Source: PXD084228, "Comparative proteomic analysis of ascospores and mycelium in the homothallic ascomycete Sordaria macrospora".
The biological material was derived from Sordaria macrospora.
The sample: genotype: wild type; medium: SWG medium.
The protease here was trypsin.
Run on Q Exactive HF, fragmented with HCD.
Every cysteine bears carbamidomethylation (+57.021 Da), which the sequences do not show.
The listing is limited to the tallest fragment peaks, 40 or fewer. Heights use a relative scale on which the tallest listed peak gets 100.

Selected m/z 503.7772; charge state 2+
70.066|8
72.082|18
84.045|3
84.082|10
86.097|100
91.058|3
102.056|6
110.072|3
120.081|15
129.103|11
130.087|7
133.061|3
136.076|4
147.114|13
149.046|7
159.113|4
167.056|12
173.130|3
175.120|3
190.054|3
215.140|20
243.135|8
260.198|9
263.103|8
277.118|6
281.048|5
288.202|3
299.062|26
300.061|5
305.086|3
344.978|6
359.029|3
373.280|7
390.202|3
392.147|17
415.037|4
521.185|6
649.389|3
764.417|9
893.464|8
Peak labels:
84.045 → imm(E-H2O)
84.082 → imm(K-NH3)
86.097 → imm(L/I)
102.056 → imm(E)
120.081 → imm(F)
129.103 → y1-H2O
130.087 → y1-NH3
147.114 → y1
215.140 → a2
243.135 → b2
260.198 → y2
263.103 → DF internal
277.118 → FE internal
373.280 → y3
390.202 → FEL internal
392.147 → EDF internal
649.389 → y5
764.417 → y6
893.464 → y7
Proposed peptide: IEDFELLK
Reliability: 99%
Elemental formula: C47H75N9O15
Calculated monoisotopic mass: 1005.5383 Da
Mass error: +1.6 ppm
Intensity explained: 67%
Protein: non-specific serine/threonine protein kinase (SMACR_00815, A0A8S8ZXH6)
Position in protein: 292-299
Precursor neutral mass: 1005.540 Da
Order not shown by the fragments: F4-E5